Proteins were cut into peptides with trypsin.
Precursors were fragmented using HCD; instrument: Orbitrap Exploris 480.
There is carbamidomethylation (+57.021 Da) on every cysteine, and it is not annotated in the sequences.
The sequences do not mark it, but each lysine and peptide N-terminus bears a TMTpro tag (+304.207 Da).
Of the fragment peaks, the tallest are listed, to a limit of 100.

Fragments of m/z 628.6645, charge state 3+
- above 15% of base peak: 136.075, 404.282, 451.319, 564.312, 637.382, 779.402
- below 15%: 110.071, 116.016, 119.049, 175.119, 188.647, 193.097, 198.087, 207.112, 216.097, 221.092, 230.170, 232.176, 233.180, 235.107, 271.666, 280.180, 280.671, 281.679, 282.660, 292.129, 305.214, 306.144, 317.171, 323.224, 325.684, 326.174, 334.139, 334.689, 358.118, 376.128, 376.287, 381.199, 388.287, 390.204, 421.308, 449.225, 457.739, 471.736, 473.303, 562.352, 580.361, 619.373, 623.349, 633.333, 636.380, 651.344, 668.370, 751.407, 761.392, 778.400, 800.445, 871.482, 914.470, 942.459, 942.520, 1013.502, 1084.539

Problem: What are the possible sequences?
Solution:
1) VCSQYAAYGEK (confident)

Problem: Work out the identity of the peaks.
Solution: 451.319 is y(1), 580.361 is y(2), 637.382 is y(3), 800.445 is y(4), 871.482 is y(5), 942.520 is y(6), 404.282 is b(1), 564.312 is b(2), 651.344 is b(3), 779.402 is b(4), 942.459 is b(5), 1013.502 is b(6), 1084.539 is b(7), 562.352 is y(2)-H2O, 281.679 is y(2)-H2O++, 619.373 is y(3)-H2O, 633.333 is b(3)-H2O, 761.392 is b(4)-H2O, 376.287 is a(1), 623.349 is a(3), 751.407 is a(4), 914.470 is a(5), 193.097 is int. YG-CO, 198.087 is int. SQ-H2O, 207.112 is int. YA-CO, 216.097 is int. SQ, 221.092 is int. YG, 235.107 is int. YA, 292.129 is int. QY, 306.144 is int. YAA, 358.118 is int. CSQ-H2O, 376.128 is int. CSQ, 136.075 is imm Y, 305.214 is cleaved tag

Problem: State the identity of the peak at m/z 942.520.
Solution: m/z 942.520 is identified as y(6), representing the last 6 residues (AAYGEK), charge 1+.

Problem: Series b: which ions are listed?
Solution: b1, b2, b3, b4, b5, b6 and b7.